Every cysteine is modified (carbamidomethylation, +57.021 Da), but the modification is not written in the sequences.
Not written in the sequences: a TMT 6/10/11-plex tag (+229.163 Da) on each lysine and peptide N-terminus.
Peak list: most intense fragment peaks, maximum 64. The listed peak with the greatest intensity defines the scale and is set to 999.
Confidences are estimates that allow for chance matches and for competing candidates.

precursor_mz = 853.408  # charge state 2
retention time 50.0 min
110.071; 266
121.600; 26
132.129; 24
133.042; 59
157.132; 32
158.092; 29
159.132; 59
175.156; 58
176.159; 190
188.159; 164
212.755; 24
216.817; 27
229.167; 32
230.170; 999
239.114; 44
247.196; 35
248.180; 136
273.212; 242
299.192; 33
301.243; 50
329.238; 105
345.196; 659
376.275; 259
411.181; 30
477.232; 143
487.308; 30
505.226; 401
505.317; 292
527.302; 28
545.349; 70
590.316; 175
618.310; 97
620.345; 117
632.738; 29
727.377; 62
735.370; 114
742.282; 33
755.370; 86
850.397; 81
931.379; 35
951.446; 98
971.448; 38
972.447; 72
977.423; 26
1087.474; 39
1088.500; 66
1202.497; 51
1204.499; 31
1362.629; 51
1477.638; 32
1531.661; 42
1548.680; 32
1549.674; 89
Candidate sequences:
- N(deam)CIHTDDDEK, probability 0.99
Calculated mass: 1704.8031 Da | Bond coverage: 9 of 9 | Source protein: Sulfide:quinone oxidoreductase, mitochondrial (SQOR, Q9Y6N5) | Protein positions: 126-135 | Organism: Homo sapiens | Observed mass: 1704.801 Da | Residues the ladder does not order: none
Peak identities: 376.275 y1 +K | 505.317 y2 +E | 620.345 y3 +D | 735.370 y4 +D | 850.397 y5 +D | 951.446 y6 +T | 1088.500 y7 +H | 345.196 b1 +N(deam) | 505.226 b2 +C | 618.310 b3 +I | 755.370 b4 +H | 971.448 b6 +TD | 487.308 y2-H2O | 477.232 a2 | 590.316 a3 | 727.377 a4 | 239.114 int(HT) | 411.181 int(CIH) | 110.071 imm(H) | 133.042 imm(C(cam)) | 230.170 cleaved tag

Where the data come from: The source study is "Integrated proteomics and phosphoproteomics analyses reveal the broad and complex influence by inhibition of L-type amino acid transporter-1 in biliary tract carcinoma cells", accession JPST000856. The biological source of the sample is Homo sapiens. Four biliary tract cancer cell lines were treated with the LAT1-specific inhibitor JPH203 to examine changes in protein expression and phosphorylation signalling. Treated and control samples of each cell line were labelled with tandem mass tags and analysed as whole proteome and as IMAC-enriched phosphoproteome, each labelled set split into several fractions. Recorded for this sample: strain: KKU-213; material: biliary tract cancer cells; extract: whole proteome. The peptides result from digestion with trypsin. Measured on Q Exactive.